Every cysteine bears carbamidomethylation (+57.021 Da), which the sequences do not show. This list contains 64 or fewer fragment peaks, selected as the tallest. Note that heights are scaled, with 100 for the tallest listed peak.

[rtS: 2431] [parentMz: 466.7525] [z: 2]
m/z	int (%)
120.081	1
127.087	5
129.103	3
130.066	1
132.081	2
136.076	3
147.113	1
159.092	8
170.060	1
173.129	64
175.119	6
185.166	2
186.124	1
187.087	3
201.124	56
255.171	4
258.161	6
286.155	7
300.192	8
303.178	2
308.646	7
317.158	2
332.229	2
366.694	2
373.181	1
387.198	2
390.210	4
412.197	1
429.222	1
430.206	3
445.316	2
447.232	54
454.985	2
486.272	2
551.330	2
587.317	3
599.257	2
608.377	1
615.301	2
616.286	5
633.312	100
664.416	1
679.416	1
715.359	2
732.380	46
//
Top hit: SLVWGSQR (0.99)
Intensity explained: 88%
Cleavages seen: 6 of 7
Protein match: Semaphorin-4F (SEMA4F, O95754)
Organism: Homo sapiens
Observed mass: 931.490 Da
Order not shown by the fragments: S1-L2
Fragment annotation:
imm. W 159.09
a2 173.13
y1 175.12
b2 201.12
y2-NH3 286.16
b3 300.19
y2 303.18
y5-NH3^2 308.65
y5^2 317.16
y6^2 366.69
y3-NH3 373.18
y3 390.21
y4-H2O 429.22
y4-NH3 430.21
y4 447.23
b4 486.27
y5-H2O 615.30
y5-NH3 616.29
y5 633.31
y6-NH3 715.36
y6 732.38

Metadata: The sample was obtained from Homo sapiens. Precursors were fragmented using HCD.